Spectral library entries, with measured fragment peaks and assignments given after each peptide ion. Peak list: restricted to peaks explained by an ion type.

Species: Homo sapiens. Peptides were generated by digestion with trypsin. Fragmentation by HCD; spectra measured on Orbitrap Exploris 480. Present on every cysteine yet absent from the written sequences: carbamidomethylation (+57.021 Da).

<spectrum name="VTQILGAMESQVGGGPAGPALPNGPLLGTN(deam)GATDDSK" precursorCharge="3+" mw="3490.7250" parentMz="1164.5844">
<mz_array>212.103 226.119 234.145 269.124 311.171 329.182 424.255 442.266 479.263 555.350 592.346 683.408 693.305 770.865 779.372 808.331 814.451 835.915 909.377 943.490 966.401 1079.485 1140.569 1158.581 1257.649 1289.617 1346.640 1428.715 1539.721 1540.722 1557.739 1653.820 1670.820</mz_array>
<intensity_array>8.8 15.9 13.4 8.8 17.9 17.2 32.8 21.9 7.8 12.3 12.0 16.7 35.1 10.8 48.4 28.9 10.1 8.9 12.3 10.4 72.9 20.0 7.7 9.9 16.3 16.1 20.4 10.0 12.8 17.0 100.0 7.6 9.4</intensity_array>
<ann>"int GGP" "int GPA" "y2" "int PNG" "b3-H2O" "b3" "b4-H2O" "b4" "int PNGPL" "b5" "int PNGPLL" "b7" "y7" "y16-NH3++" "y16++" "y8" "b8" "y17++" "y9" "b9" "y10" "y11" "b11-H2O" "b11" "b12" "y13" "y14" "b15" "y16-H2O" "y16-NH3" "y16" "b18" "y17"</ann>
</spectrum>
ID confidence: 0.99